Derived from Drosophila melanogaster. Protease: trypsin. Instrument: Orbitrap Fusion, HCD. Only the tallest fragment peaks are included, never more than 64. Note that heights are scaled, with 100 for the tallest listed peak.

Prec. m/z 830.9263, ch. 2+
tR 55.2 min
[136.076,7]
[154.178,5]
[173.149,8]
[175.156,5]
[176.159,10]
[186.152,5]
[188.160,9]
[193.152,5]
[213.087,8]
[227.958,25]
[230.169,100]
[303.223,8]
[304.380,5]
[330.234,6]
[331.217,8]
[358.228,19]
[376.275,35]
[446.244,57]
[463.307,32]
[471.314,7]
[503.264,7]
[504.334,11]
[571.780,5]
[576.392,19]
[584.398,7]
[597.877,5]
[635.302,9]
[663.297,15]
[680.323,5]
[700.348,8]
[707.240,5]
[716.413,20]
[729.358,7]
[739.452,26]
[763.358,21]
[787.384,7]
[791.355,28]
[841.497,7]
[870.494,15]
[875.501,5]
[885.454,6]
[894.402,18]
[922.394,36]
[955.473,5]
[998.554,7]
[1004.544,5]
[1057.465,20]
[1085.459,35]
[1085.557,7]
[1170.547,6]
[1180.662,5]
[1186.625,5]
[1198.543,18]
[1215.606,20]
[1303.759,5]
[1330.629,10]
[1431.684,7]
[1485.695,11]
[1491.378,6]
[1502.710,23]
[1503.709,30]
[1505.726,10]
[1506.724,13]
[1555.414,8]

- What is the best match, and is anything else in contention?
  [TMT6plex]-TDGC[Carbamidomethyl]QMYLSK[TMT6plex]
Probability: 99%
Close rivals: none in contention

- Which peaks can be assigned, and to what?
  230.169 is whole tag, 446.244 is b2, 922.394 is b6, 1085.459 is b7, 376.275 is y1, 463.307 is y2, 791.355 is b5, 739.452 is y4, 763.358 is a5, 1057.465 is a7, 1215.606 is y8, 576.392 is y3, 1198.543 is b8, 894.402 is a6, 663.297 is b4, 870.494 is y5, 1330.629 is y9, 635.302 is a4, 303.223 is a1, 331.217 is b1, 998.554 is y6, 503.264 is b3, 136.076 is Imm-Y, 1170.547 is a8

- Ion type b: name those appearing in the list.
  b1, b2, b3, b4, b5, b6, b7 and b8.

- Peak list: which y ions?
  y1, y2, y3, y4, y5, y6, y8 and y9.

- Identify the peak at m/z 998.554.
  m/z 998.554 = y6; the last 6 residues (QMYLSK), charge 1+.